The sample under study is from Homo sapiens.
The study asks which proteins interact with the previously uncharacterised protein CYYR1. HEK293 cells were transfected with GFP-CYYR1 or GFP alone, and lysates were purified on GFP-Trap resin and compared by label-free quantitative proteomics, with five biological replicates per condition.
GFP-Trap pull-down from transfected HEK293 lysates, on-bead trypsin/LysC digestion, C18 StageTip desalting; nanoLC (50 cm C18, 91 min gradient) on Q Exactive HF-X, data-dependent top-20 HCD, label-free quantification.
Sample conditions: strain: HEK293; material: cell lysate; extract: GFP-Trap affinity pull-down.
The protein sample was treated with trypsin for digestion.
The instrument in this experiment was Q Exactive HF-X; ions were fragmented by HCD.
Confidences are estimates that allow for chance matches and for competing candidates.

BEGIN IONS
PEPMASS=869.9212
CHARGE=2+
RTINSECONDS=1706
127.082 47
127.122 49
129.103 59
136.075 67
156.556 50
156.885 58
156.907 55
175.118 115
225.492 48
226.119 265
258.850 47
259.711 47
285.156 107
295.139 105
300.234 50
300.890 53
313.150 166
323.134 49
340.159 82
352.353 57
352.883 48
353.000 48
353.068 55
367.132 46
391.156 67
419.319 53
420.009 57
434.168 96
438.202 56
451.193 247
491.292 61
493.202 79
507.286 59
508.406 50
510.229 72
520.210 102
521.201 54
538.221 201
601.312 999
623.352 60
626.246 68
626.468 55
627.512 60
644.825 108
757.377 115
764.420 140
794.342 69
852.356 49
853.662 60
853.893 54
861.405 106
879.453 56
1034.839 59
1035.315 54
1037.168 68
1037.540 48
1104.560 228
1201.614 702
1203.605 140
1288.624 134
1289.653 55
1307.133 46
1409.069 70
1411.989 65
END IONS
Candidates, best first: {"(-17.03)-QNPQSPPQDSSVTSKR": 0.99}
Chemical formula: C71H115N23O28 | Calculated monoisotopic mass: 1737.8282 Da | Backbone bonds with an ion: 9 of 15 | Protein's organism: Homo sapiens | Neutral mass: 1737.828 Da
Assigned peaks: 175.118 (y_1); 226.119 (internal-PQ); 295.139 (a_3); 313.150 (internal-PQS); 323.134 (b_3); 340.159 (internal-NPQ); 434.168 (b_4-NH3); 451.193 (b_4); 491.292 (y_4); 510.229 (a_5); 520.210 (b_5-H2O); 521.201 (b_5-NH3); 538.221 (b_5); 601.312 (y_11^2); 644.825 (y_12^2); 757.377 (y_14^2); 764.420 (y_7); 861.405 (p-NH3^2); 879.453 (y_8); 1104.560 (y_10); 1201.614 (y_11)